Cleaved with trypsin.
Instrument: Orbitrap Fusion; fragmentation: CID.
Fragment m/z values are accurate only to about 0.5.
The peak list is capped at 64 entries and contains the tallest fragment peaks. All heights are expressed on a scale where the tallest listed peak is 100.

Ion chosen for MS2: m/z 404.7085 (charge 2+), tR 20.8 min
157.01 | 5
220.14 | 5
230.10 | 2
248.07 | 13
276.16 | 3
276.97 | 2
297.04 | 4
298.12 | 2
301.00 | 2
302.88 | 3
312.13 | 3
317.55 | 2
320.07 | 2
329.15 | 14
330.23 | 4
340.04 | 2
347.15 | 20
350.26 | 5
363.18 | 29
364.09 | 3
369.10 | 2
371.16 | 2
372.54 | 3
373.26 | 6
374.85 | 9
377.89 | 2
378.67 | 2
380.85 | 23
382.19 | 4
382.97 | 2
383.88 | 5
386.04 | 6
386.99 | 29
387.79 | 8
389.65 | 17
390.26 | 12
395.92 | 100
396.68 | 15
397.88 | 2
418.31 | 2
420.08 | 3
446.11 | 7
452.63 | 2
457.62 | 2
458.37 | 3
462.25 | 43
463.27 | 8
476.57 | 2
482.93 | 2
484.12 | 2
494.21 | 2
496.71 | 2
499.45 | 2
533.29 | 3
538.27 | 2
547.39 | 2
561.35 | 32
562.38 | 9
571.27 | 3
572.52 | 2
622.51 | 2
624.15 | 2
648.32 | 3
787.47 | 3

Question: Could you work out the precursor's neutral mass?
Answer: It is 807.402 Da, since (m/z − 1.00728) × 2 gives that value.

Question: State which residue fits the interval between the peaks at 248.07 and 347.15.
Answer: Difference 99.08, in line with valine (V) (residue mass 99.07).

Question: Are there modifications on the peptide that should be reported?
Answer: The answer is yes: carbamidomethylation on C1.

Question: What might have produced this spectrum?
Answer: C(cam)SVVSTR
ID confidence: almost certain

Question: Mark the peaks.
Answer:
276.16 y2+ +TR
363.18 y3+ +S
462.25 y4+ +V
561.35 y5+ +V
648.32 y6+ +S
248.07 b2+ +C(cam)S
347.15 b3+ +V
446.11 b4+ +V
533.29 b5+ +S
230.10 b2-H2O+
329.15 b3-H2O+
220.14 a2+
395.92 precursor-H2O++
364.09 y3+ 13C
463.27 y4+ 13C
562.38 y5+ 13C